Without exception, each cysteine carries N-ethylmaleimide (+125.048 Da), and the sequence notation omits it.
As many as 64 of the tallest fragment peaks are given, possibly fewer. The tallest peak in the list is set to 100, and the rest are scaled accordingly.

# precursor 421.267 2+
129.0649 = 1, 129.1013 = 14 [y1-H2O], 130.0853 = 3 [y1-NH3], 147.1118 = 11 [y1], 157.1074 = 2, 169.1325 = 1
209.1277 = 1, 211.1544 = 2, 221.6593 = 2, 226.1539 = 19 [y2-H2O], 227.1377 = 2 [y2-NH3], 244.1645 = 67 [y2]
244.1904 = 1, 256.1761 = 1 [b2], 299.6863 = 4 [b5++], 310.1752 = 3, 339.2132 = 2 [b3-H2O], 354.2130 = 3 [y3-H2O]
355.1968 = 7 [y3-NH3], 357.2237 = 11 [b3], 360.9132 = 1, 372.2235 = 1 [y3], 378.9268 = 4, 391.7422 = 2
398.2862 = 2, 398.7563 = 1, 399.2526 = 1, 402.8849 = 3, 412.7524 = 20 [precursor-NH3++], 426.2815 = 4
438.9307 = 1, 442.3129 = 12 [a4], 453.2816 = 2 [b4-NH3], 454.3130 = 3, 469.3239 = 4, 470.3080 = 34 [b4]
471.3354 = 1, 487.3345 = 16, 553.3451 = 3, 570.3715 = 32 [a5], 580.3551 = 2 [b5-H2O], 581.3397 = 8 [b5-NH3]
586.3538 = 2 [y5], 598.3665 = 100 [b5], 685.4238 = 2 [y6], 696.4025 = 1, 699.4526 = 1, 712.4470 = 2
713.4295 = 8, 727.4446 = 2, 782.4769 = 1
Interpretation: RVTIQPK [confident, 99%]
Matched intensity: 82%
Residues whose order the peaks leave open: none

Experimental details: Organisms in this study: Yarrowia lipolytica and Rhodotorula toruloides. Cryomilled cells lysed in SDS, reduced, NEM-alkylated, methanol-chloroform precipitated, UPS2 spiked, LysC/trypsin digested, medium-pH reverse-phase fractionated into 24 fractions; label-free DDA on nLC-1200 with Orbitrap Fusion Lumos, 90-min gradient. Sample details: strain: IFO0880; material: cells; method: label-free data-dependent acquisition, Orbitrap Fusion Lumos. Proteins were proteolysed with trypsin. The experiment used HCD for fragmentation.